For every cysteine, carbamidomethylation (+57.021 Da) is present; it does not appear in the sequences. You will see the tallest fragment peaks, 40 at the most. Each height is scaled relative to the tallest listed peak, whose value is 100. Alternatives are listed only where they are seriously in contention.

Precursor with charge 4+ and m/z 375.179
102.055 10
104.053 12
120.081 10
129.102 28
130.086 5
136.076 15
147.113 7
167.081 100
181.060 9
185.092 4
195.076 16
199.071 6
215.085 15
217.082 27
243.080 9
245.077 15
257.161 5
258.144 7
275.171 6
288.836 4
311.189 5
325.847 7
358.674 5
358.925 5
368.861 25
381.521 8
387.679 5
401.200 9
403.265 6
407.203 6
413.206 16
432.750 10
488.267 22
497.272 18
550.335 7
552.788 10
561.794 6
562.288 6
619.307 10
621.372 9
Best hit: EMDEEDKAFKQK
Reliability: firm, 99%
PTMs: none | Elemental formula: C63H100N16O24S | Calculated mass: 1496.6817 Da | Matched intensity: 44% | Cleavages seen: 9 of 11 | From protein: Translation machinery-associated protein 7 (TMA7, Q9Y2S6) | Position in protein: 21-32 | Neutral mass: 1496.687 Da | Stretches of unproven order: E1-M2, D6-K7
Peak assignments:
| m/z | ion |
|---|---|
| 147.113 | y1 |
| 275.171 | y2 |
| 403.265 | y3 |
| 550.335 | y4 |
| 621.372 | y5 |
| 311.189 | y5(2+) |
| 432.750 | y7(2+) |
| 288.836 | y7(3+) |
| 497.272 | y8(2+) |
| 561.794 | y9(2+) |
| 619.307 | y10(2+) |
| 413.206 | y10(3+) |
| 129.102 | y1-H2O |
| 130.086 | y1-NH3 |
| 257.161 | y2-H2O |
| 258.144 | y2-NH3 |
| 488.267 | y8-H2O(2+) |
| 552.788 | y9-H2O(2+) |
| 243.080 | b2-H2O |
| 102.055 | a1 |
| 104.053 | imm. M |
| 120.081 | imm. F |

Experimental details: This one is from Homo sapiens. Recorded for this sample: material: FFPE prostate tissue; extract: whole cell protein extract; method: super-SILAC spike-in, SAX fractionation, Q Exactive. The protein sample was treated with trypsin for digestion. Tandem mass spectra were obtained by HCD.